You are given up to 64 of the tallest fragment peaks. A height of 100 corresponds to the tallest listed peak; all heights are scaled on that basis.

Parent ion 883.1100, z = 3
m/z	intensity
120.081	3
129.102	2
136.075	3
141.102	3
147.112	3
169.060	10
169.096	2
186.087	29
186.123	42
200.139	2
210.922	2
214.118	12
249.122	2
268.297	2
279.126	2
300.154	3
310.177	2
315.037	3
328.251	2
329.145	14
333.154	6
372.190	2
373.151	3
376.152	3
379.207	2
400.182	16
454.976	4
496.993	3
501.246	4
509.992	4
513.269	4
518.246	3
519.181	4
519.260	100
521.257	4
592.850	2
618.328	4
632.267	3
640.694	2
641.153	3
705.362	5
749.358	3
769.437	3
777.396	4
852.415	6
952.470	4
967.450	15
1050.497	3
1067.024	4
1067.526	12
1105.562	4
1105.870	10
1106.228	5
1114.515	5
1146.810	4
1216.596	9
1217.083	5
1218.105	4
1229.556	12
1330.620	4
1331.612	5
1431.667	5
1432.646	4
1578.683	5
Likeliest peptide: [Carbamyl]-PVFQKLKGQFTTDFDFSVPGSMK [99%]
PTMs: carbamylation on the N-terminus; Chemical formula: C122H183N29O35S; Theoretical neutral mass: 2646.3152 Da; Precursor mass error: -2.7 ppm; Organism: Homo sapiens; Neutral mass: 2646.308 Da
Peak assignments: {"y5": 519.260, "y9": 967.450, "y11": 1229.556, "y8": 852.415, "int GQF": 333.154, "y7": 705.362, "y10": 1114.515, "y13": 1431.667, "y12 isotope": 1331.612, "y14": 1578.683, "y5-H2O": 501.246, "y12": 1330.620, "y6": 618.328, "y19++": 1067.024, "y1": 147.112, "imm(F)": 120.081, "int PGSM": 373.151, "y1-H2O": 129.102}

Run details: Organism of origin: Homo sapiens. Fragmented by HCD.